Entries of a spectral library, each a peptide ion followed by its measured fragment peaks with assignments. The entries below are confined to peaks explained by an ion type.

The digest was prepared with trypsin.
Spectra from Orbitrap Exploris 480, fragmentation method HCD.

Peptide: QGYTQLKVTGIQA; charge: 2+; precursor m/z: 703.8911
#1 101.071:0.70 a1
#2 136.077:0.37 imm(Y)
#3 143.119:0.18 GI-CO internal
#4 158.093:0.11 a2
#5 168.077:0.17 b2-H2O
#6 171.114:0.12 GI internal
#7 186.088:0.36 b2
#8 200.104:1.00 y2-H2O
#9 201.088:0.86 y2-NH3
#10 201.126:0.09 VT internal
#11 218.115:0.80 y2
#12 242.152:0.13 QL internal
#13 299.174:0.10 GIQ internal
#14 332.126:0.18 b3-NH3
#15 349.152:0.40 b3
#16 432.189:0.14 b4-H2O
#17 433.175:0.20 b4-NH3
#18 450.200:0.13 b4
#19 530.287:0.09 b10-NH3++
#20 560.245:0.15 b5-H2O
#21 561.234:0.31 b5-NH3
#22 650.362:0.12 b12-H2O++
#23 673.332:0.29 b6-H2O
#24 674.322:0.44 b6-NH3
#25 691.351:0.13 b6
#26 694.883:0.22 precursor-H2O++
#27 695.382:0.38 precursor-NH3++
#28 716.437:0.21 y7
#29 801.432:0.12 b7-H2O
#30 829.523:0.18 y8
#31 901.494:0.23 b8-NH3
#32 918.510:0.11 b8
#33 957.574:0.09 y9
#34 1002.539:0.14 b9-NH3
#35 1058.620:0.20 y10
#36 1059.570:0.38 b10-NH3
#37 1076.584:0.11 b10
#38 1171.647:0.14 b11-H2O
#39 1172.650:0.25 b11-NH3
#40 1189.672:0.13 b11
#41 1190.671:0.18 b11 M+1
Assignment confidence: 99%